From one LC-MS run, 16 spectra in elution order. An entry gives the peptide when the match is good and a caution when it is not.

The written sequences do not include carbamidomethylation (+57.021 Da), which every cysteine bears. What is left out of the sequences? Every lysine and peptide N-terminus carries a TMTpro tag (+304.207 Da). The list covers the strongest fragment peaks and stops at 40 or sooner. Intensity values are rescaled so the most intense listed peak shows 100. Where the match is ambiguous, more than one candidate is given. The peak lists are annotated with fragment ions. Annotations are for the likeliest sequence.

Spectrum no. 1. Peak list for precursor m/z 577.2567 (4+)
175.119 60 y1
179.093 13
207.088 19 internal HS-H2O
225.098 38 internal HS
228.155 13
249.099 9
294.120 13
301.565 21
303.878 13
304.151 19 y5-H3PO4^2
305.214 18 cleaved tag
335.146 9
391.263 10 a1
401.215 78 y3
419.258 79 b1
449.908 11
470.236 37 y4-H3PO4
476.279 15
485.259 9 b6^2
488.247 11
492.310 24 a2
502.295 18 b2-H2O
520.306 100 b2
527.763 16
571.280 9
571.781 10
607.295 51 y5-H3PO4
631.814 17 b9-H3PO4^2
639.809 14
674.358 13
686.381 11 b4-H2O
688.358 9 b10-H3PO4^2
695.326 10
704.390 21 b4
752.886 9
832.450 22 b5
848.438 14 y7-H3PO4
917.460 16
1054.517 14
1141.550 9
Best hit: NTPSQHSHS[Phospho]IQHS[Phospho]PER
Probability: 0.65
Other possibilities: NTPSQHS[Phospho]HSIQHS[Phospho]PER - 0.35
Species: Mus musculus; Measured neutral mass: 2304.998 Da

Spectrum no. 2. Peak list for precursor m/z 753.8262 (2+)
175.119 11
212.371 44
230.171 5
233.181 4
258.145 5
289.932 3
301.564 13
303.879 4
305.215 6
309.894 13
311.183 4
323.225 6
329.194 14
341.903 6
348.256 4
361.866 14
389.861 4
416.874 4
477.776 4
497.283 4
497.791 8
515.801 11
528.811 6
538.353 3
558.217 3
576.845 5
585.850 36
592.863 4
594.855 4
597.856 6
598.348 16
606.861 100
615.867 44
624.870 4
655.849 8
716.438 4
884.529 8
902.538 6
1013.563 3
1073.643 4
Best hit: not identified
Measured neutral mass: 1505.638 Da

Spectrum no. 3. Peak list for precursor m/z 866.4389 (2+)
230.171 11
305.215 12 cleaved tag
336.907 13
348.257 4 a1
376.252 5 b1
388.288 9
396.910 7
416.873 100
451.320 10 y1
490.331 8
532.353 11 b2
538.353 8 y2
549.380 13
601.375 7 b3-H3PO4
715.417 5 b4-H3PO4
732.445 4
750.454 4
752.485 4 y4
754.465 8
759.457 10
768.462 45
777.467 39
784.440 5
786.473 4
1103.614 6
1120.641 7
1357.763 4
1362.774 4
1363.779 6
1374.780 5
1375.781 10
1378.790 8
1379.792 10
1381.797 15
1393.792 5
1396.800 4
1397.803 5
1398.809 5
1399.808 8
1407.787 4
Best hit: ARS[Phospho]NS[Phospho]TLSK
Probability: 0.85
Other possibilities: none of these - 0.15
Calculated monoisotopic mass: 1730.8615 Da; Species: Mus musculus; Measured neutral mass: 1730.863 Da

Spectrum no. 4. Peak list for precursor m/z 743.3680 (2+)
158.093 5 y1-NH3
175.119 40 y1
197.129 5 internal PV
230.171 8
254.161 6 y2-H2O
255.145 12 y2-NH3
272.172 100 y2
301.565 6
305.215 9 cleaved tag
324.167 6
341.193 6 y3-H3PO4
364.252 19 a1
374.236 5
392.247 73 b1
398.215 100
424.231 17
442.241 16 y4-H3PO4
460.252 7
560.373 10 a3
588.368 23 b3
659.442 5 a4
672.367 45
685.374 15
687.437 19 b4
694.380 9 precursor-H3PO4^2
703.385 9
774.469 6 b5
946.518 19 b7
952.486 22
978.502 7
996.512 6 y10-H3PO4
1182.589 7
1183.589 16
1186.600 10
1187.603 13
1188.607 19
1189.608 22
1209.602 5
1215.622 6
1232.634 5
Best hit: SPVVSGDTS[Phospho]PR
Probability: 0.98
Other possibilities: none found
Calculated monoisotopic mass: 1484.7197 Da; Species: Mus musculus; Measured neutral mass: 1484.721 Da

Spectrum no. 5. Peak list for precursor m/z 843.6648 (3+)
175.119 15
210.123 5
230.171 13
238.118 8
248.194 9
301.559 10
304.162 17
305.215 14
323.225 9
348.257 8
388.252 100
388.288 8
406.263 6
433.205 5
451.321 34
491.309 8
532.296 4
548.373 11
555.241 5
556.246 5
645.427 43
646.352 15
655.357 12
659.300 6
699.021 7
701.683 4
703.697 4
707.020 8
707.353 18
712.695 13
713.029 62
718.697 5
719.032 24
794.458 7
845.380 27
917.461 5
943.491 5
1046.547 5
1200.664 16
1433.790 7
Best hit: unassigned
Measured neutral mass: 2527.973 Da

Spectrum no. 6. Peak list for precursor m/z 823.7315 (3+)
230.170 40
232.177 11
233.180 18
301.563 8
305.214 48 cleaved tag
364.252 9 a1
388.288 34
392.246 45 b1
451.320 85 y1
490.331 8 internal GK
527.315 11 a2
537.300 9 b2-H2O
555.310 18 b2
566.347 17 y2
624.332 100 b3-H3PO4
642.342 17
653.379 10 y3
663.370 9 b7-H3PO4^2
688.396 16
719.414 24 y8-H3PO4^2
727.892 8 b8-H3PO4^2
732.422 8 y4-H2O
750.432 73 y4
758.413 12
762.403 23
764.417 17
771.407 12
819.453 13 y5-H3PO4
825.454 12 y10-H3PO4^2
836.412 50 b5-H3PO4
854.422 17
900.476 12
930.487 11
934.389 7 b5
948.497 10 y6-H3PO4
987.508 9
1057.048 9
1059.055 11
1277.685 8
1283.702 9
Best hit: SYS[Phospho]PDGKES[Phospho]PSDK
Probability: 0.99
Other possibilities: none found
Calculated monoisotopic mass: 2468.1695 Da; Measured neutral mass: 2468.173 Da

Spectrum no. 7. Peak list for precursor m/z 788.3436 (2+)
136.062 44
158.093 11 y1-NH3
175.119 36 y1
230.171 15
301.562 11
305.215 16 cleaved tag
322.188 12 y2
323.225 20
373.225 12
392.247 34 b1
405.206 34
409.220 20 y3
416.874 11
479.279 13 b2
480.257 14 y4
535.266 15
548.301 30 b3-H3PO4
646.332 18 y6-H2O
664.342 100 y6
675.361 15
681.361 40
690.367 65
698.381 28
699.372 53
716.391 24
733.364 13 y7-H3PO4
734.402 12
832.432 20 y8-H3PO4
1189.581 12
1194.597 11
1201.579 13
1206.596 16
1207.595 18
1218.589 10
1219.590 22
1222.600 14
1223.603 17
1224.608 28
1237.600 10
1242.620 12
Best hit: SSS[Phospho]VS[Phospho]PSASFR
Probability: 0.65
Other possibilities: SSS[Phospho]VSPS[Phospho]ASFR - 0.30
Species: Mus musculus; Measured neutral mass: 1574.673 Da

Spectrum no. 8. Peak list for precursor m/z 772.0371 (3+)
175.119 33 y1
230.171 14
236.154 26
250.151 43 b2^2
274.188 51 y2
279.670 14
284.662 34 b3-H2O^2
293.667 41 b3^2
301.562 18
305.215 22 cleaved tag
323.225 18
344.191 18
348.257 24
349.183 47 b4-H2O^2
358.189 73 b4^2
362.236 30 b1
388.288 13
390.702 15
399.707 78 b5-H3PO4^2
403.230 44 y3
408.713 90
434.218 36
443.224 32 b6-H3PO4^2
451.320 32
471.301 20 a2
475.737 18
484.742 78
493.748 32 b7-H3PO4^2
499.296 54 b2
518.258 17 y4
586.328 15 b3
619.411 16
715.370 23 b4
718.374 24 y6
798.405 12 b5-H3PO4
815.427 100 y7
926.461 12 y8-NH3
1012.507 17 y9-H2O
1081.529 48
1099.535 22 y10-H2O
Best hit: GHSET[Phospho]STLSSQPSIDEVR
Probability: 0.40
Other possibilities: GHSETS[Phospho]TLSSQPSIDEVR - 0.30; GHSETSTLSS[Phospho]QPSIDEVR - 0.20
Measured neutral mass: 2313.089 Da

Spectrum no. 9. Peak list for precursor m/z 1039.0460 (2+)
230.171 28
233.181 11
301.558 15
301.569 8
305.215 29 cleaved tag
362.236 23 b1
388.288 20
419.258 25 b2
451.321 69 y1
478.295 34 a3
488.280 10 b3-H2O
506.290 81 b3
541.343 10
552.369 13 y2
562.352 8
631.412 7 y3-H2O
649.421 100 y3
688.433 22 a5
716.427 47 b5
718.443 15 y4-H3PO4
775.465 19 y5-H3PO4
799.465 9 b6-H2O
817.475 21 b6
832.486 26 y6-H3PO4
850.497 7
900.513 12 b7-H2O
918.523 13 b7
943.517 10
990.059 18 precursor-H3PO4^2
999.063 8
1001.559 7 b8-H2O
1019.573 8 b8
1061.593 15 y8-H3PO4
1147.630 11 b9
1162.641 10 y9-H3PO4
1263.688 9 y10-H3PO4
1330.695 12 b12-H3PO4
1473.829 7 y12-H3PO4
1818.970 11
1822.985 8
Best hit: GGSPLTTTQGGS[Phospho]PTK
Probability: 0.99
Other possibilities: none found
Calculated monoisotopic mass: 2076.0749 Da; Species: Mus musculus; Measured neutral mass: 2076.077 Da

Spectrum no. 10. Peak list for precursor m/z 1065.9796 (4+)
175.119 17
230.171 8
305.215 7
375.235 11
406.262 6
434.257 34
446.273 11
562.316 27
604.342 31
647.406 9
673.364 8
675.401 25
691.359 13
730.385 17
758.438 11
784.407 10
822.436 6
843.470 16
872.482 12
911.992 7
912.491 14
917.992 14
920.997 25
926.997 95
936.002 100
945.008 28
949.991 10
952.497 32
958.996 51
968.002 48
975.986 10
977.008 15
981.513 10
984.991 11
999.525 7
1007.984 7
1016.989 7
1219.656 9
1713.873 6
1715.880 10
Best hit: unidentified
Measured neutral mass: 4259.889 Da

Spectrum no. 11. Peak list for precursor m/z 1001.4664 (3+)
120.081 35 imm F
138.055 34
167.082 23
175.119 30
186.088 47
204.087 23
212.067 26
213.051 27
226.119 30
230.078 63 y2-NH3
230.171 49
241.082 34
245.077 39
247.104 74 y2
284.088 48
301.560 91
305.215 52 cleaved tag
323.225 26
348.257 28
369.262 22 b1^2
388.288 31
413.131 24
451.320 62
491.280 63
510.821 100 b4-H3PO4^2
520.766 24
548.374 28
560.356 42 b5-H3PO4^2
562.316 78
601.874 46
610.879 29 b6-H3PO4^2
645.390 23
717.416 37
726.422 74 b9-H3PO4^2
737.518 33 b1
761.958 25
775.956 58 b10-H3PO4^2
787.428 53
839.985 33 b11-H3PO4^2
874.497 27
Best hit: KVS[Phospho]DVTSSGVQSFDEEEGDANN
Probability: 0.90
Other possibilities: none found
Calculated monoisotopic mass: 3001.3687 Da; Species: Mus musculus; Measured neutral mass: 3001.377 Da

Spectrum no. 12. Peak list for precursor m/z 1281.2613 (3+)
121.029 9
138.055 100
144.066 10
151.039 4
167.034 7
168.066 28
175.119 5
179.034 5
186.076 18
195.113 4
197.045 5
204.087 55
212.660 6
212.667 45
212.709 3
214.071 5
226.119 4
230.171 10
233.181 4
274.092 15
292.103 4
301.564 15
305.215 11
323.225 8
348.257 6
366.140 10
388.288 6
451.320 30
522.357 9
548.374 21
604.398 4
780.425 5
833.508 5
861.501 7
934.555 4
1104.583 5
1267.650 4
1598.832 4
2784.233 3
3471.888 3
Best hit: none found
Measured neutral mass: 3840.762 Da

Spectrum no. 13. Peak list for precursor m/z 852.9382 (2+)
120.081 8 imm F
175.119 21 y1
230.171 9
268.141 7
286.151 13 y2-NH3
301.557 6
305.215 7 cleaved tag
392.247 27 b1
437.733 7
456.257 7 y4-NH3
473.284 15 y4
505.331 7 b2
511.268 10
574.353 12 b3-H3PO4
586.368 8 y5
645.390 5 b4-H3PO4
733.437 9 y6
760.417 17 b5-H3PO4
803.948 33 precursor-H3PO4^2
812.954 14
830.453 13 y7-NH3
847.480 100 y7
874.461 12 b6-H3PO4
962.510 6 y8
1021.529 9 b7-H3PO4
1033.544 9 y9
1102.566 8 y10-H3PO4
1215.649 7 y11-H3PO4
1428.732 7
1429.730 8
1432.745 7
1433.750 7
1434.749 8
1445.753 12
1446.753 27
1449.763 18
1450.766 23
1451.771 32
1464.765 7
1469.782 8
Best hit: SLS[Phospho]ADNFIGIQR
Probability: 0.99
Other possibilities: none found
Calculated monoisotopic mass: 1703.8568 Da; Species: Mus musculus; Measured neutral mass: 1703.862 Da

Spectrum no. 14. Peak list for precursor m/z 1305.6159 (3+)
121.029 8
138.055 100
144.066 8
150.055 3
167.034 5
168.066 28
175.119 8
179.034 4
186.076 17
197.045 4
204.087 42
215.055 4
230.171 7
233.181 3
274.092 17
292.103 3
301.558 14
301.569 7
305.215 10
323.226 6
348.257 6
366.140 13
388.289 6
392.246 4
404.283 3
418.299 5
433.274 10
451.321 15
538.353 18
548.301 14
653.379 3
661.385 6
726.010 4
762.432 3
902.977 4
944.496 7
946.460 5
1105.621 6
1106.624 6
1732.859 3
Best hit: unknown
Measured neutral mass: 3913.826 Da

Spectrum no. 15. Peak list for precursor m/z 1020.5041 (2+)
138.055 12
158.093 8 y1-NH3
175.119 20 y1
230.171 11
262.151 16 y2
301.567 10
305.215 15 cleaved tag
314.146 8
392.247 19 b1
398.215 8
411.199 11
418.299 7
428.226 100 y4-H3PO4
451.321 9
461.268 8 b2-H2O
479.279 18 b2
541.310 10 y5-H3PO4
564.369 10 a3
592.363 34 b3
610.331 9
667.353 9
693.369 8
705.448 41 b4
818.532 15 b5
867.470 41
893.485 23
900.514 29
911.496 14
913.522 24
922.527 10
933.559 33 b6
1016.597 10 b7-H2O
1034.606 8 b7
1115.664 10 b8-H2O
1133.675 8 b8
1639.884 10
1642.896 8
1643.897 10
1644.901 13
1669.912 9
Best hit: SSLLLDTVTS[Phospho]IPS[Phospho]SR
Probability: 0.70
Other possibilities: SSLLLDTVT[Phospho]SIPS[Phospho]SR - 0.20
Species: Mus musculus; Measured neutral mass: 2038.994 Da

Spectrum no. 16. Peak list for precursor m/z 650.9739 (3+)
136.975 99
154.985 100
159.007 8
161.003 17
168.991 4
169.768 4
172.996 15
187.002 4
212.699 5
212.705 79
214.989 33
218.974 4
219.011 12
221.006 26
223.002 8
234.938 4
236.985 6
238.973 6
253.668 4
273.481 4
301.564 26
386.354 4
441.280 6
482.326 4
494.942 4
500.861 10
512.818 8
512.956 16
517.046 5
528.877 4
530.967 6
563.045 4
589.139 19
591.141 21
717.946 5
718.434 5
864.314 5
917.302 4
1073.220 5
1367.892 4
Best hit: unidentified
Measured neutral mass: 1949.900 Da

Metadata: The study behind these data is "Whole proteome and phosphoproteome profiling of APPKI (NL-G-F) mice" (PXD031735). The sample under study is from Mus musculus. The sample: material: brain. Digestion was done with trypsin. Fragmentation was carried out by HCD, with Q Exactive HF as the instrument.